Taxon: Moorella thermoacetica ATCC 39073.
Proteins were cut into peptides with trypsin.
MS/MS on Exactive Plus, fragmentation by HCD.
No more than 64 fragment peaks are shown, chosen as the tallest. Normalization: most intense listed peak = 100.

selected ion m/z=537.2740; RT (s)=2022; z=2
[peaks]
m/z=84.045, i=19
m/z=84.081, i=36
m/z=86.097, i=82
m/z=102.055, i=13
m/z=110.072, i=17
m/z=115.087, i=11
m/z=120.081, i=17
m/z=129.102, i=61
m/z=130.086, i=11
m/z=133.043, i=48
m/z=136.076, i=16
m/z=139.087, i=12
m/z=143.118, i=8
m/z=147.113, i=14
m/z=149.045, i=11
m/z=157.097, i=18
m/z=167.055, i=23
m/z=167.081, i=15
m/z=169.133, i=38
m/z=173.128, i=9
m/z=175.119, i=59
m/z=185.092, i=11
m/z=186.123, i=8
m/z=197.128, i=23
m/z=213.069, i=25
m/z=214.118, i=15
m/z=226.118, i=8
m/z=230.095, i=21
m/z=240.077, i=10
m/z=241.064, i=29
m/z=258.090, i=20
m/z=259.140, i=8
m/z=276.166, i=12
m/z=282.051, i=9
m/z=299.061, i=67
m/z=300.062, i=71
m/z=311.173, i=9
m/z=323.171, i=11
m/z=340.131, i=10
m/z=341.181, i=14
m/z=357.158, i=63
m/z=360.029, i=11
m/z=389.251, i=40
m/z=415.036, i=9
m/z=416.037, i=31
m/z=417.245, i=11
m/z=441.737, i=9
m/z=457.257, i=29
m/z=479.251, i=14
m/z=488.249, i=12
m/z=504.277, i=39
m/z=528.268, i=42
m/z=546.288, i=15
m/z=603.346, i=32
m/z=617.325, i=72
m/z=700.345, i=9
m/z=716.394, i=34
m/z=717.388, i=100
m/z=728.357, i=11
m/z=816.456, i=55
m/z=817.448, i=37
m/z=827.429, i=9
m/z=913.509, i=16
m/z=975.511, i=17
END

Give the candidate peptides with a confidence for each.
- C[+57.0215]PVNVDITR [99%]

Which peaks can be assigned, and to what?
717.388  y6
86.097  immonium L/I
357.158  b3
175.119  y1
816.456  y7
133.043  a1
528.268  p-H2O(2+)
389.251  y3
504.277  y4
169.133  internal-PV-CO
603.346  y5
457.257  y8(2+)
197.128  internal-PV
230.095  a2
258.090  b2
913.509  y8
214.118  internal-VN
276.166  y2
240.077  b2-H2O
311.173  internal-PVN
186.123  internal-VN-CO
259.140  y2-NH3
Probably co-isolated: VGTTVAELER, 2+, precursor 537.79. Ions: b2 157.097, y3 417.245, y4 546.288, y5 617.325, y6 716.394, y9 975.511